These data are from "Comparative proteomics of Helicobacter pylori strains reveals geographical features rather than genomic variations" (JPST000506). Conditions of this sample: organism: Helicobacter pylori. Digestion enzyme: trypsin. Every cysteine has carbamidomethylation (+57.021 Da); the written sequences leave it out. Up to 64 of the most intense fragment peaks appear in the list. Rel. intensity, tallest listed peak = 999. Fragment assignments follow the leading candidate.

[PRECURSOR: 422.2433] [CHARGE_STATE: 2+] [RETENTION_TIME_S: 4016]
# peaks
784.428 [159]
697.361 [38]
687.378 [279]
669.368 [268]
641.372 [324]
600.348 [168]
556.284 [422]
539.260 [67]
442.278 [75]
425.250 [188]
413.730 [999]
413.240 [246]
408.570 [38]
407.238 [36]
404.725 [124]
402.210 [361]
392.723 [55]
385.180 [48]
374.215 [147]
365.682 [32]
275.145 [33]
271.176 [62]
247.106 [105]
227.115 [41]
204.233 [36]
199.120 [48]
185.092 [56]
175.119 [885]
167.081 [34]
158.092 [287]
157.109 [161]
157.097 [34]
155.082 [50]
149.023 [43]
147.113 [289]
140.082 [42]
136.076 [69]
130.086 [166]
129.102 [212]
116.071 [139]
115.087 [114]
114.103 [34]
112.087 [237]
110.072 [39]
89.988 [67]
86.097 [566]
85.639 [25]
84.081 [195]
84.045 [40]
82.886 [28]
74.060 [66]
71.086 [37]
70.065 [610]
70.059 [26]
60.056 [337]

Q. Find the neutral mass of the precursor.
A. It comes to 842.472 Da, via (m/z − 1.00728) × 2.

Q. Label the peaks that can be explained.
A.
70.065 → P immonium
86.097 → L/I immonium
112.087 → R-17 immonium
155.082 → int. PG
157.109 → y1-18
158.092 → y1-17
175.119 → y1
227.115 → b2-17
271.176 → y2-17
374.215 → a4
385.180 → b4-17
402.210 → b4
413.240 → parent-18^2
413.730 → parent-17^2
425.250 → y4-17
442.278 → y4
539.260 → b6-17
556.284 → b6
600.348 → y6
641.372 → a7
669.368 → b7
687.378 → y7

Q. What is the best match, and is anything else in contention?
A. RSSAPGLR (almost certain, 98%)

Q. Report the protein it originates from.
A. Aminotransferase class I/classII large domain-containing protein (BB406_04045, A0AAE5NYL4, Helicobacter pylori), residues 231 to 238; number of other genes with the same peptide: 35.